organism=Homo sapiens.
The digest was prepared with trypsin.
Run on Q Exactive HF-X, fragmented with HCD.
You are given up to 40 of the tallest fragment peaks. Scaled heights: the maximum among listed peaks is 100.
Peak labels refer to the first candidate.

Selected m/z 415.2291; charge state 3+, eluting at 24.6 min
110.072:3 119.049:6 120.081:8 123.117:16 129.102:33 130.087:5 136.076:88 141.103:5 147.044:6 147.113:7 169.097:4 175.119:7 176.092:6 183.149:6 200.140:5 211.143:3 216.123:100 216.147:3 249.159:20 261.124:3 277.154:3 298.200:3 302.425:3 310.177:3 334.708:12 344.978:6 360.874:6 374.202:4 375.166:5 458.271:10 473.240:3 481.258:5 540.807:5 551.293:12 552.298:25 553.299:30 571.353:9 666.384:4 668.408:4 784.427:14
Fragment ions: 129.102 y1-H2O, 130.087 y1-NH3, 136.076 imm(Y), 147.113 y1, 261.124 b2, 310.177 y2, 360.874 y9+++, 473.240 y3, 540.807 y9++, 784.427 y6
Likeliest peptide: YPAKPTLYYK
Match probability: 95%
Mods: none
Calculated monoisotopic mass: 1242.6649 Da
Precursor mass error: +0.5 ppm
Explained intensity: 33%
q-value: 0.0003
From protein: Beta-2-glycoprotein 1 (APOH, P02749)
Species: Homo sapiens
Measured neutral mass: 1242.665 Da
Order taken from the database: A3-K4, P5-L7